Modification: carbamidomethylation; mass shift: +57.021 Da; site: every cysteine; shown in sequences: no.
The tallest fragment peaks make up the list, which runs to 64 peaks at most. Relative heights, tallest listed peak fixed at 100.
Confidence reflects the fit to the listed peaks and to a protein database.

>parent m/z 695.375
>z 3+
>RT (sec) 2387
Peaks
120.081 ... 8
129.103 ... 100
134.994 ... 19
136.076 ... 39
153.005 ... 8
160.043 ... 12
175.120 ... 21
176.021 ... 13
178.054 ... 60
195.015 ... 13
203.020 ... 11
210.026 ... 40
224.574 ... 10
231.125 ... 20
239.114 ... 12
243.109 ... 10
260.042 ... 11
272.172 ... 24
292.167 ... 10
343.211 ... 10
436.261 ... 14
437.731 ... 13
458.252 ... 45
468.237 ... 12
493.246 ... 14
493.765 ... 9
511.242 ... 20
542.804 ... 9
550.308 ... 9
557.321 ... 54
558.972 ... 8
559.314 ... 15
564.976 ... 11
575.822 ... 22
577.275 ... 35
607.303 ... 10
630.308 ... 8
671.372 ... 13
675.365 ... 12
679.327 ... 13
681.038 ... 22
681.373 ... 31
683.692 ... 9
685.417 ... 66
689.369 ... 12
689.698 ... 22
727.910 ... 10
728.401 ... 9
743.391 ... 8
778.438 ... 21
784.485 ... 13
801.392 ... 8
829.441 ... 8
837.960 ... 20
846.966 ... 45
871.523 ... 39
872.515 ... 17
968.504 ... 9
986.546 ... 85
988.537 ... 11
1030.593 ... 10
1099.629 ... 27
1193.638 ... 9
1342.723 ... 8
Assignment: [Carbamyl]-GYKHTLNQIDSVKVWPR, probability 0.55; GYK[Carbamyl]HTLNQIDSVKVWPR, probability 0.10
Same sequence; the site is what is uncertain.
Observed mass: 2083.103 Da
Fragment assignments (top candidate): 175.120 y1; 272.172 y2; 458.252 y3; 557.321 y4; 685.417 y5; 343.211 y5^2; 784.485 y6; 871.523 y7; 436.261 y7^2; 986.546 y8; 1099.629 y9; 671.372 y11^2; 727.910 y12^2; 778.438 y13^2; 846.966 y14^2; 564.976 y14^3; 630.308 b5; 743.391 b6; 493.246 b8^2; 607.303 b10^2; 837.960 y14-H2O^2; 511.242 b4-H2O; 689.369 precursor-H2O^3; 689.698 precursor-NH3^3; 239.114 internal HT; 243.109 internal NQ; 292.167 internal YK; 136.076 imm. Y

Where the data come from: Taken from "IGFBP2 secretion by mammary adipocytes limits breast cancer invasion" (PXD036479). Sampled organism(s): Homo sapiens. Experimental condition: material: conditioned medium; extract: GFP-trap immunoprecipitation after DTBP cross-linking. Proteins were proteolysed with trypsin. The peptide ions were fragmented by HCD; the mass spectrometer was Q Exactive HF.